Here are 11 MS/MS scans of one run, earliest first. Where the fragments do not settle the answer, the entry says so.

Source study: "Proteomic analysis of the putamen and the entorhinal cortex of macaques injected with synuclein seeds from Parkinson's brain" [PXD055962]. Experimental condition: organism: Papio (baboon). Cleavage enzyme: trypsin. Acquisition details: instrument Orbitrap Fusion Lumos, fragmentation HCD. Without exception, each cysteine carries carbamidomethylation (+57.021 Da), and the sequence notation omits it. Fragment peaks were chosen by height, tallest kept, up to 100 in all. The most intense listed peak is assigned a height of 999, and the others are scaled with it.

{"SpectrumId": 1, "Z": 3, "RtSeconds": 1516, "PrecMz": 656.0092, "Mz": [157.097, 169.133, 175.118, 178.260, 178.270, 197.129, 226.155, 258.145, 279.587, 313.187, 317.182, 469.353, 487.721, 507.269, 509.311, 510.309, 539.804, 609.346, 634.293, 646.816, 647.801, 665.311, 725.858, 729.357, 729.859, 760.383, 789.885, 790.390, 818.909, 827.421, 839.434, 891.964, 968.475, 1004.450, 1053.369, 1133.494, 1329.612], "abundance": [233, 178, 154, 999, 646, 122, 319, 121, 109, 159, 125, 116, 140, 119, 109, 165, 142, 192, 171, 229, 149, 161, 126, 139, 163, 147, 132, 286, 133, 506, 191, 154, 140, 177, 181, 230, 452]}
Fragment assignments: y(7)+ (760.383) | y(9)+ +DE (1004.450) | y(10)+ +E (1133.494) | y(12)+ +PV (1329.612) | y(12)++ (665.311) | y(13)++ +K (729.357) | y(15)++ +PV (827.421) | b(3)+ +SPK (313.187) | b(3)++ (157.097) | b(5)+ +PV (509.311) | b(13)++ (725.858) | b(15)++ +AG (789.885) | y(2)-NH3+ (258.145) | y(15)-NH3++ (818.909) | y(13)++ isotope (729.859)
Candidates:
- SPKPVKPVEDEDEAGLQK - 90%

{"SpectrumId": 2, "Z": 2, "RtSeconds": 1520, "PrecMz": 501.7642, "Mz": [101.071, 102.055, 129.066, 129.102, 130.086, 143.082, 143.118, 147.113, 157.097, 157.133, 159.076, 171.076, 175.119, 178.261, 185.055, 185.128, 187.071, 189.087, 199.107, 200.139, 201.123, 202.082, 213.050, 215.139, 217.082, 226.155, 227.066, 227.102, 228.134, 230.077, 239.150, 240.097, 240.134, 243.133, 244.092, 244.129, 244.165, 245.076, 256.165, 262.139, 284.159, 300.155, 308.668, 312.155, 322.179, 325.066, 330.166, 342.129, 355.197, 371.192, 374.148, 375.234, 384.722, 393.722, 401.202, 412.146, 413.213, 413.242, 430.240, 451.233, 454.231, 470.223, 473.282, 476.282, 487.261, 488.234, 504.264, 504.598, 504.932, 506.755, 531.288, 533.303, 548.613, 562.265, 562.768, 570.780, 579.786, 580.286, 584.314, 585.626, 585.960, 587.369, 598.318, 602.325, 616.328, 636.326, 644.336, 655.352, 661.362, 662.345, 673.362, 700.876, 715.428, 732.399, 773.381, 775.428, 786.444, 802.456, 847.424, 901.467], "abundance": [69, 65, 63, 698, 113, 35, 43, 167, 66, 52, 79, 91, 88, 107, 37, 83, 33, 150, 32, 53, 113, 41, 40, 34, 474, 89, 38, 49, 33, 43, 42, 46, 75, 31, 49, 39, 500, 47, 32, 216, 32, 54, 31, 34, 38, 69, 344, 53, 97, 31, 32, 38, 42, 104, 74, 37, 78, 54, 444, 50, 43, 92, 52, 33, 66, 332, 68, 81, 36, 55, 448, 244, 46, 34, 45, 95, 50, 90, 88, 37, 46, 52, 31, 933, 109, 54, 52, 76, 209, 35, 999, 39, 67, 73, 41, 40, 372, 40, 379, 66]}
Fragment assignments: y(1)+ +R (175.119) | y(4)+ +PAS (430.240) | y(5)+ +T (531.288) | y(6)+ +A (602.325) | y(7)+ +A (673.362) | y(8)+ +L (786.444) | y(9)+ +D (901.467) | b(2)+ +TD (217.082) | b(3)+ +L (330.166) | b(4)+ +A (401.202) | y(4)-NH3+ (413.213) | y(6)-H2O+ (584.314) | y(7)-H2O+ (655.352) | y(8)-H2O++ (384.722) | b(3)-H2O+ (312.155) | b(5)-H2O+ (454.231) | a(2)+ (189.087) | AA internal (143.082) | LA-CO internal (157.133) | AS internal (159.076) | LA internal (185.128) | TP internal (199.107) | AAT internal (244.129) | LAA internal (256.165) | DLA internal (300.155) | DLAA internal (371.192)
Candidates:
- TDLAATPASR - 99%
Likely also present: GVDAQGTLSR, 2+, precursor 502.26. Ions: b(2)+ (157.097) | y(3)+ (375.234) | y(4)+ (476.282) | y(5)+ (533.303) | y(6)+ (661.362) | y(7)+ (732.399) | y(8)+ (847.424)

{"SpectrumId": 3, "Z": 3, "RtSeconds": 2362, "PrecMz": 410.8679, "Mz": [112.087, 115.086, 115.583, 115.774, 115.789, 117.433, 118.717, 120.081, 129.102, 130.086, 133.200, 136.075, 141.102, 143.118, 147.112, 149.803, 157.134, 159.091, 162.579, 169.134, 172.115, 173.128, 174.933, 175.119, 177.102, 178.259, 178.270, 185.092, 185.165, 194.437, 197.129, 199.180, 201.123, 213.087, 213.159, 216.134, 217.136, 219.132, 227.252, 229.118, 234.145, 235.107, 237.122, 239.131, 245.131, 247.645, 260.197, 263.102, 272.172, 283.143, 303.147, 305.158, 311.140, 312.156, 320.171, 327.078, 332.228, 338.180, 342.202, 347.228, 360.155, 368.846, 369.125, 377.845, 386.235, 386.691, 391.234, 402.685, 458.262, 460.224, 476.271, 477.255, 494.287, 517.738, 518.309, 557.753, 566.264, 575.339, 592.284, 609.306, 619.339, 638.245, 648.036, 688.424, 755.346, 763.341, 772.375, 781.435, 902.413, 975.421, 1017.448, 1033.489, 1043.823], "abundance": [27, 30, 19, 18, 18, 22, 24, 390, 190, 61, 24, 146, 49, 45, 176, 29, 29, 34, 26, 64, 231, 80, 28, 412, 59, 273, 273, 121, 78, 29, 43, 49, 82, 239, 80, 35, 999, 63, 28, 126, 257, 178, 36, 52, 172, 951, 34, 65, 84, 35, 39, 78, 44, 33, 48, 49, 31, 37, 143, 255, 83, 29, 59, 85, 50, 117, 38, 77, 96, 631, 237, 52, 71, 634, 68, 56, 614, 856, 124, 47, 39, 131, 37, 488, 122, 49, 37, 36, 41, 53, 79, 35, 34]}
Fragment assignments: y(1)+ +R (175.119) | y(3)+ +YR (494.287) | y(3)++ (247.645) | y(4)+ +D (609.306) | y(4)++ (305.158) | y(5)+ +Y (772.375) | y(5)++ (386.691) | y(6)++ +F (460.224) | y(7)++ +D (517.738) | y(8)++ +P (566.264) | y(8)+++ (377.845) | b(2)+ +VP (197.129) | b(3)+ +D (312.156) | y(3)-H2O+ (476.271) | y(3)-NH3+ (477.255) | y(3)-NH3++ (239.131) | y(4)-NH3+ (592.284) | y(5)-NH3+ (755.346) | y(6)-NH3+ (902.413) | y(7)-NH3+ (1017.448) | y(8)-NH3++ (557.753) | a(2)+ (169.134) | PDF internal (360.155) | PDFYD internal (638.245) | immonium R-NH3 (112.087) | immonium F (120.081) | immonium Y (136.075)
Candidates:
- VPDFYDYRR - 99%

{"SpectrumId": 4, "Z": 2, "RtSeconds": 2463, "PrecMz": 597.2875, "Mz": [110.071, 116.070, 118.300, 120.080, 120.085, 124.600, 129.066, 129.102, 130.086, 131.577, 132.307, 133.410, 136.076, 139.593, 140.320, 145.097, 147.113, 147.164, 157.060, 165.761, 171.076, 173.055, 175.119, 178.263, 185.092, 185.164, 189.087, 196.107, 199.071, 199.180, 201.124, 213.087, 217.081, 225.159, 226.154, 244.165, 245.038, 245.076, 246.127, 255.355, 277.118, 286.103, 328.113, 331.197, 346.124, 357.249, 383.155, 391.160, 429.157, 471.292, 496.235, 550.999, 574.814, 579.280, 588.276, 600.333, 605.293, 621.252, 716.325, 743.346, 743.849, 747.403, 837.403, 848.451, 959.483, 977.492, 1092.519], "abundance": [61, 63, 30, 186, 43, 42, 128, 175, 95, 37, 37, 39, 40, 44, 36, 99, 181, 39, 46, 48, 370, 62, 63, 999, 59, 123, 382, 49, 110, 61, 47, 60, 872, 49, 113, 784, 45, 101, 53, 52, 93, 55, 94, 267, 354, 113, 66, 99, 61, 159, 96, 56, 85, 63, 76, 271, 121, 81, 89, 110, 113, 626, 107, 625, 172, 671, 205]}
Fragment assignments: y(1)+ +K (147.113) | y(2)+ +P (244.165) | y(3)+ +L (357.249) | y(4)+ +N (471.292) | y(5)+ +E (600.333) | y(6)+ +F (747.403) | y(7)+ +T (848.451) | y(8)+ +E (977.492) | y(9)+ +D (1092.519) | b(2)+ +TD (217.081) | b(3)+ +E (346.124) | y(1)-H2O+ (129.102) | y(1)-NH3+ (130.086) | y(2)-H2O+ (226.154) | y(8)-H2O+ (959.483) | b(2)-H2O+ (199.071) | b(3)-H2O+ (328.113) | b(4)-H2O+ (429.157) | a(2)+ (189.087) | precursor-H2O++ (588.276) | DE internal (245.076) | FE internal (277.118) | FEN internal (391.160) | immonium F (120.080)
Candidates:
- TDETFENLPK - 99%

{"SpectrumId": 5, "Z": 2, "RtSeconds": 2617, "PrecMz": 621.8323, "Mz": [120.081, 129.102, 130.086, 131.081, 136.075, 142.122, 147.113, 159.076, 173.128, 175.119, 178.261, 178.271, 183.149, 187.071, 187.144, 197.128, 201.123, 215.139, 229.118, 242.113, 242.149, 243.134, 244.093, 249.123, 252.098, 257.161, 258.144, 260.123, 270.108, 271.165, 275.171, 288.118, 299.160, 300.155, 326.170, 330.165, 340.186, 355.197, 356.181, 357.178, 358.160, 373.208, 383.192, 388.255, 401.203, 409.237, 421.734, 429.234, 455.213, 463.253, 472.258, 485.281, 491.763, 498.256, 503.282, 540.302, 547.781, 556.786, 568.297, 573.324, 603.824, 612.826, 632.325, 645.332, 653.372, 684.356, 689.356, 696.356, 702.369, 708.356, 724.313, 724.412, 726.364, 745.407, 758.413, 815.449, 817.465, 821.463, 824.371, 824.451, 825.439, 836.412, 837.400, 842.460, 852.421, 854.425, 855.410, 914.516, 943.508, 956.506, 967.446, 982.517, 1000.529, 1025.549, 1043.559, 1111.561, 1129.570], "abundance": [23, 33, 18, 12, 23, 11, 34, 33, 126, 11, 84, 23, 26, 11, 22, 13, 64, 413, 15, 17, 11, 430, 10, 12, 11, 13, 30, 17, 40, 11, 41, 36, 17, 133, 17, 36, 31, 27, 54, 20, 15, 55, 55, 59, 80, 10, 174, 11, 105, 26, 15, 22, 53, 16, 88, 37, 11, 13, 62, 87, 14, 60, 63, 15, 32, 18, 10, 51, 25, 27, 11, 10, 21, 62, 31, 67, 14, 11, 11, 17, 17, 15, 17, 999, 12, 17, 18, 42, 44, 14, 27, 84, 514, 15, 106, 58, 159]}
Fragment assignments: y(1)+ +K (147.113) | y(2)+ +Q (275.171) | y(3)+ +I (388.255) | y(4)+ +D (503.282) | y(5)+ +E (632.325) | y(6)+ +L (745.407) | y(6)++ (373.208) | y(7)+ +P (842.460) | y(7)++ (421.734) | y(8)+ +T (943.508) | y(8)++ (472.258) | y(9)+ +G (1000.529) | y(10)+ +E (1129.570) | b(2)+ +IE (243.134) | b(3)+ +G (300.155) | b(4)+ +T (401.203) | b(5)+ +P (498.256) | b(8)+ +LED (855.410) | y(1)-H2O+ (129.102) | y(1)-NH3+ (130.086) | y(2)-H2O+ (257.161) | y(2)-NH3+ (258.144) | y(7)-H2O+ (824.451) | y(7)-NH3+ (825.439) | y(8)-H2O++ (463.253) | y(9)-H2O+ (982.517) | y(9)-H2O++ (491.763) | y(10)-H2O+ (1111.561) | b(4)-H2O+ (383.192) | b(8)-H2O+ (837.400) | a(2)+ (215.139) | precursor-H2O++ (612.826) | GT-CO internal (131.081) | GT internal (159.076) | EG internal (187.071) | DI internal (229.118) | IQ internal (242.149) | EGT-H2O internal (270.108) | EGT internal (288.118) | PLE internal (340.186) | DIQ internal (357.178) | LED internal (358.160) | PLED internal (455.213) | PLEDI internal (568.297) | PLEDIQ internal (696.356)
Candidates:
- IEGTPLEDIQK - 99%
Likely also present: TVEVLEPEVTK, 2+, precursor 622.34. Ions: b(2)+ (201.123) | b(3)+ (330.165) | b(4)+ (429.234) | y(5)+ (573.324) | y(6)+ (702.369) | y(7)+ (815.449) | y(8)+ (914.516) | y(9)+ (1043.559)

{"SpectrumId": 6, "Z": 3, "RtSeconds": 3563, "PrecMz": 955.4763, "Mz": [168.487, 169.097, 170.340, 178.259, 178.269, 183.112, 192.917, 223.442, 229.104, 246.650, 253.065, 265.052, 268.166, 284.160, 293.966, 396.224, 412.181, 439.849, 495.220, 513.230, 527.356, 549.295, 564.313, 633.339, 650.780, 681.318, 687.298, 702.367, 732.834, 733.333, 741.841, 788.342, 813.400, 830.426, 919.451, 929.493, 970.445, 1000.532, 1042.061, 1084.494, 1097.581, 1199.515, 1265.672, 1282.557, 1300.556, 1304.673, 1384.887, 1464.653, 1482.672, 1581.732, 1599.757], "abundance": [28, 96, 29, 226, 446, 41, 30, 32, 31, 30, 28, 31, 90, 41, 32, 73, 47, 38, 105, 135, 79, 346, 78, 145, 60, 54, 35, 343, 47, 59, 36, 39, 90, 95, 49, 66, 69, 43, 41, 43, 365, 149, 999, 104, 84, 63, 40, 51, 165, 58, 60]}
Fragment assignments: y(6)+ (702.367) | y(7)+ +Q (830.426) | y(8)+ +V (929.493) | y(9)+ +A (1000.532) | y(10)+ +P (1097.581) | y(10)++ (549.295) | y(12)+ +PA (1265.672) | y(12)++ (633.339) | b(4)+ (412.181) | b(5)+ +T (513.230) | b(7)+ +PA (681.318) | b(12)+ (1084.494) | b(13)+ +D (1199.515) | b(14)+ +T (1300.556) | b(14)++ (650.780) | b(17)+ +LSV (1599.757) | y(7)-NH3+ (813.400) | b(5)-H2O+ (495.220) | b(14)-H2O+ (1282.557) | b(16)-H2O+ (1482.672) | b(16)-H2O++ (741.841) | b(17)-H2O+ (1581.732) | PA internal (169.097) | VPA internal (268.166) | SVP internal (284.160) | PAVQ internal (396.224) | PAPAVQ internal (564.313)
Candidates:
- (pyro)-QKGDTPASSTAGDTLSVPAPAVQPEESLK - 90%

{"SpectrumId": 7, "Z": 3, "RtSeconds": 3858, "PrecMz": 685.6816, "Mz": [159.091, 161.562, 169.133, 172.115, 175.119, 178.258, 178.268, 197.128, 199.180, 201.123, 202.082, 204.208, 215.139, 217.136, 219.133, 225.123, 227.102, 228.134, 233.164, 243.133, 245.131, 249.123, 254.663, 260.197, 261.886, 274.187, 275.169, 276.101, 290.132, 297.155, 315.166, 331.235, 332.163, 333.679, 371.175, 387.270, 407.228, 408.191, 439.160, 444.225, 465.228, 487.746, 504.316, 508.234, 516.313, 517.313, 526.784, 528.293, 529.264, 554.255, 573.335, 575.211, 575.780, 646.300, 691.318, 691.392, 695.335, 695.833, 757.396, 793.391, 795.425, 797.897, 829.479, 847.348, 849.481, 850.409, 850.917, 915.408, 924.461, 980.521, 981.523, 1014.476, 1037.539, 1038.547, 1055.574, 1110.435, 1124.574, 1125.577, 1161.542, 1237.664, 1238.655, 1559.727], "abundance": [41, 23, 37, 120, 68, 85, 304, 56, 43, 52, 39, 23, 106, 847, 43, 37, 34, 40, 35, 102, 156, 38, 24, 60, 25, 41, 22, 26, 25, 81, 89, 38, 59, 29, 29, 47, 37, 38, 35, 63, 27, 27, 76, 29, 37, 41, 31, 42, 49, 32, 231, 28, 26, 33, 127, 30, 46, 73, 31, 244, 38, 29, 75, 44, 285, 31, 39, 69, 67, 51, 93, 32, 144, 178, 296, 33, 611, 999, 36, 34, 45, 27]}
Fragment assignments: y(1)+ +R (175.119) | y(6)+ (691.318) | y(8)+ +SH (915.408) | y(9)+ +V (1014.476) | y(10)+ +F (1161.542) | y(12)++ +VE (695.335) | y(14)++ +PV (793.391) | y(15)++ +N (850.409) | b(2)+ +EL (243.133) | b(2)-H2O+ (225.123) | a(2)+ (215.139) | y(12)++ isotope (695.833) | y(15)++ isotope (850.917)
Candidates:
- ELLNPVVEFVSHPSATCR - 90%
Likely also present: MISGMYLGEIVR, 2+, precursor 684.85. Ions: b(2)+ (245.131) | y(2)+ (274.187) | b(3)+ (332.163) | y(3)+ (387.270) | y(4)+ (516.313) | y(5)+ (573.335) | y(7)+ (849.481) | y(8)+ (980.521) | y(9)+ (1037.539) | y(10)+ (1124.574) | y(11)+ (1237.664)

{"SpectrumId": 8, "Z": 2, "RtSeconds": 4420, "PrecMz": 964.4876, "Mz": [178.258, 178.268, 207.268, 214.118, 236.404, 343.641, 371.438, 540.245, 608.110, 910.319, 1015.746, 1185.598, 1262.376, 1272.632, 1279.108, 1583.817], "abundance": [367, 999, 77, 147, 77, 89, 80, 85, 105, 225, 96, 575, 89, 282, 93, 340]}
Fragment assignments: y(10)+ (1185.598) | y(11)+ +S (1272.632) | y(14)+ +PTL (1583.817) | b(2)+ +VN (214.118)
Candidates:
- VNMPTLSPAELWQATNR - 90%

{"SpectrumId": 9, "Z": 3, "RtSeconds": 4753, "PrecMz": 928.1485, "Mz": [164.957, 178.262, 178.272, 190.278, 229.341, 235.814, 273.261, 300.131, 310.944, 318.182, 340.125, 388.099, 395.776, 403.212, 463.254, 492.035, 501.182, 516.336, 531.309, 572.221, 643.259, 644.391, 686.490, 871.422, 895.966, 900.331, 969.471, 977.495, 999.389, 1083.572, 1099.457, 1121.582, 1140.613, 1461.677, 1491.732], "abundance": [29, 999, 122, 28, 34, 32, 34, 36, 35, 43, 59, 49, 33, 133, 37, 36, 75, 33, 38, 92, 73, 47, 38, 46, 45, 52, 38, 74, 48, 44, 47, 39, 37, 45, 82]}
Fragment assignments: y(3)+ +PMR (403.212) | y(4)+ +K (531.309) | y(5)+ +I (644.391) | y(9)+ (1121.582) | y(12)+ +NQQ (1491.732) | y(15)++ +SLV (895.966) | y(16)++ +Y (977.495) | y(18)++ +LV (1083.572) | b(3)+ +NGQ (300.131) | b(4)-NH3+ (340.125) | GFI internal (318.182) | LVYS internal (463.254)
Candidates:
- NGQGFILVYSLVNQQSFQDIKPMR - 90%

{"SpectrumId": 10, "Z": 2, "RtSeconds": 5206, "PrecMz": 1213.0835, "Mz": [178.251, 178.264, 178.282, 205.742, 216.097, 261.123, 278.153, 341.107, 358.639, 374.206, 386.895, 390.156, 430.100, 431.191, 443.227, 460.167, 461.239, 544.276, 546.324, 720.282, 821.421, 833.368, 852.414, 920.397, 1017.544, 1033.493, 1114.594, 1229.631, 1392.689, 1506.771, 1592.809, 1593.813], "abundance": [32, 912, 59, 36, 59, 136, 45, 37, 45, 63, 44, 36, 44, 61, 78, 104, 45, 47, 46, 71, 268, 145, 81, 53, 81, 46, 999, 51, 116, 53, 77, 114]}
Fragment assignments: y(2)+ +MK (278.153) | y(7)+ (821.421) | y(9)+ +PV (1017.544) | y(10)+ +P (1114.594) | y(11)+ +D (1229.631) | y(12)+ +Y (1392.689) | y(14)+ +SI (1592.809) | b(2)+ +SQ (216.097) | b(4)+ +ED (460.167) | b(6)+ +PY (720.282) | b(7)+ +L (833.368) | b(8)+ +S (920.397) | b(9)+ +I (1033.493) | y(2)-NH3+ (261.123) | y(3)-NH3+ (374.206) | PDFA internal (431.191) | PYLS internal (461.239) | PDFAI internal (544.276) | y(14)+ isotope (1593.813)
Candidates:
- SQEDPYLSIYDPPVPDFAIMK - 99%

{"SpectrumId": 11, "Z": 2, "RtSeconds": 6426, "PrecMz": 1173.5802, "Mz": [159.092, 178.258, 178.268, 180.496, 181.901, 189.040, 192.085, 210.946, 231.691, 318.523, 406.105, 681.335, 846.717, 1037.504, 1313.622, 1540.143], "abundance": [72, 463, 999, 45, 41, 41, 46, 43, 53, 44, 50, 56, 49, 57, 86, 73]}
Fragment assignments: y(9)+ (1037.504) | y(11)+ +FE (1313.622) | b(6)+ (681.335) | immonium W (159.092)
Candidates:
- (pyro)-QIVWNGPVGVFEWEAFAQGTK - 60%
- something else - 40%